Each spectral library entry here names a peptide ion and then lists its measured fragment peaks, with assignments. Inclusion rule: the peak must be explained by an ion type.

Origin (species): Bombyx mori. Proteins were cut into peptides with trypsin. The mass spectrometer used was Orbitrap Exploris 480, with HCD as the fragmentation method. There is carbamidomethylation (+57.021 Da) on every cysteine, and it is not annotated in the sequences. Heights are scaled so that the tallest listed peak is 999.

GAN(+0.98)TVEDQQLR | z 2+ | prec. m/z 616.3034
129.067   317 b2+
173.130   224 int. TV-CO
175.120   572 y1+
189.088   235 int. N(+0.98)T-CO
199.073   105 int. N(+0.98)T-H2O
201.124   155 int. TV
216.100   94 a3+
217.083   207 int. N(+0.98)T
229.121   69 int. VE
244.095   94 b3+
288.204   92 y2+
327.133   98 b4-H2O+
416.265   63 y3+
544.324   348 y4+
659.352   497 y5+
770.385   97 y6-H2O+
788.395   999 y6+
887.464   995 y7+
988.521   129 y8+
1103.538   197 y9+
Match probability: 0.99